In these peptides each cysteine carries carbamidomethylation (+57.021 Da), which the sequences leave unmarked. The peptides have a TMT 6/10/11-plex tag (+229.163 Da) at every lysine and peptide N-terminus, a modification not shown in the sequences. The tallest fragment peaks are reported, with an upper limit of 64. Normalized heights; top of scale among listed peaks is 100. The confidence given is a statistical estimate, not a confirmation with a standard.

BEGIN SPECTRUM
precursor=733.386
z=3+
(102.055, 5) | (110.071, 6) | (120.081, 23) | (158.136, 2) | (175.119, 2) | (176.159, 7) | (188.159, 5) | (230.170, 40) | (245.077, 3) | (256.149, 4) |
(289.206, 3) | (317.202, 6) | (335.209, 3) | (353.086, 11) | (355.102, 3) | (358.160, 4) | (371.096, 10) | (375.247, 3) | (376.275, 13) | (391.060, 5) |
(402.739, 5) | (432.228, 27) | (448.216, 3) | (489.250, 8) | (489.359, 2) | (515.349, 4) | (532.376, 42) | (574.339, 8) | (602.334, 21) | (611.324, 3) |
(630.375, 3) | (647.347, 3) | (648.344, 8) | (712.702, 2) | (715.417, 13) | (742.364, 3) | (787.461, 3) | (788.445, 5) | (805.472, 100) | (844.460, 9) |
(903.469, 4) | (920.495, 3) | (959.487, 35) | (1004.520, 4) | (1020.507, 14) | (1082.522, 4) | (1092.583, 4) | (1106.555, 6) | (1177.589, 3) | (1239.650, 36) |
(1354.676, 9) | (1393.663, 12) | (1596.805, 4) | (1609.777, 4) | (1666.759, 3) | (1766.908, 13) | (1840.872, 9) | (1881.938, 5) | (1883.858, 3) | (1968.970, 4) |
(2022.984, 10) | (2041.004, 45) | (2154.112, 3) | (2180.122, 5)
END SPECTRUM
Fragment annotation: 376.275 y(1) +K, 532.376 y(2) +R, 805.472 y(5) +GTD, 920.495 y(6) +D, 1092.583 y(8) +AT, 1239.650 y(9) +F, 1354.676 y(10) +D, 742.364 y(11)(2+) +E, 1596.805 y(12) +L, 1766.908 y(14) +GI, 1881.938 y(15) +D, 317.202 b(1) +S, 432.228 b(2) +D, 489.250 b(3) +G, 602.334 b(4) +I, 715.417 b(5) +L, 844.460 b(6) +E, 959.487 b(7) +D, 1106.555 b(8) +F, 1177.589 b(9) +A, 1393.663 b(11) +TD, 1666.759 b(14) +GTD, 515.349 y(2)-NH3, 630.375 y(3)-NH3, 787.461 y(5)-H2O, 788.445 y(5)-NH3, 903.469 y(6)-NH3, 1004.520 y(7)-NH3, 611.324 y(9)-H2O(2+), 289.206 a(1), 574.339 a(4), 245.077 int ED, 358.160 int LED, 102.055 immonium E, 120.081 immonium F, 230.170 whole tag
Likeliest peptide: SDGILEDFATDGTDRK [high, 99%]
Modifications: only the fixed ones
Molecular formula: C88[13C]8H154N22[15N]2O34
Share of listed intensity explained: 72%
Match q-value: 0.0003
Stretches of unproven order: G12-D14

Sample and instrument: Sample origin: Nematostella vectensis. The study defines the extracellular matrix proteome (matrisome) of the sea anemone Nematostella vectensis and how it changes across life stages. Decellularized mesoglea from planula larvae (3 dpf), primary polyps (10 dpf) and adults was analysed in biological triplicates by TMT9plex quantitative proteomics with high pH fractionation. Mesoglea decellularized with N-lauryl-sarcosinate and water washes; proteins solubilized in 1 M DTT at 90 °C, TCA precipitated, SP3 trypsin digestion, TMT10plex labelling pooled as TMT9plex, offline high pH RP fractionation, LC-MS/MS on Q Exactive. Recorded for this sample: material: decellularized mesoglea (extracellular matrix). Protein digestion was performed with trypsin. The instrument used was Q Exactive.